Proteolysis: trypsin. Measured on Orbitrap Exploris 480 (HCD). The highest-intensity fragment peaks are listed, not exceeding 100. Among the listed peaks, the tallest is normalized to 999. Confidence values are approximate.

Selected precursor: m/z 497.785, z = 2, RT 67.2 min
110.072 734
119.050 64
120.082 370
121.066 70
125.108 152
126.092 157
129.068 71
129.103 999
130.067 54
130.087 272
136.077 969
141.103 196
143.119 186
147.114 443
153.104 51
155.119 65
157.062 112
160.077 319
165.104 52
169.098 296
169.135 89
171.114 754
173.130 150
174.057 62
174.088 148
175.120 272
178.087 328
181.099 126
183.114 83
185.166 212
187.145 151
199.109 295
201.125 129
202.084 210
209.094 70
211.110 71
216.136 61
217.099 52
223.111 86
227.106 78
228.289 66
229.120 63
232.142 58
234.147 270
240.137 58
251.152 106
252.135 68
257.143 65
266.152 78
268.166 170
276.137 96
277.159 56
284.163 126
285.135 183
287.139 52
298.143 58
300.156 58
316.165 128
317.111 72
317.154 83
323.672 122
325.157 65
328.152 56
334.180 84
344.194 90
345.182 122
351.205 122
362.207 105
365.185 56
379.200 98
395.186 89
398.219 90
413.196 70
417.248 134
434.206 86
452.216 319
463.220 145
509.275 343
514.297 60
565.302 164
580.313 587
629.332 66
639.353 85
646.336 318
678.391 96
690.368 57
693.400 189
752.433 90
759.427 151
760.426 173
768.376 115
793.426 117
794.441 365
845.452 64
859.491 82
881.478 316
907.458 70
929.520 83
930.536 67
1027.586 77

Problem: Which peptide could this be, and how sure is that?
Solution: LSTIYLER
Est. probability: 0.99

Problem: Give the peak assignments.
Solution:
- Y immonium, 136.077
- a2+, 173.130
- y1+, 175.120
- b2-H2O+, 183.114
- b2+, 201.125
- b3-H2O+, 284.163
- y2-NH3+, 287.139
- y3+, 417.248
- y4+, 580.313
- y5+, 693.400
- y6+, 794.441
- y7+, 881.478

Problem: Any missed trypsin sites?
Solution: The peptide contains none.

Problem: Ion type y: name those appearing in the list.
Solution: y1, y3, y4, y5, y6 and y7.

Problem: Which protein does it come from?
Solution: Dynein axonemal assembly factor 1 homolog (A0A8R2HPU3), residues 304 to 311; it is shared, with other genes numbering 2.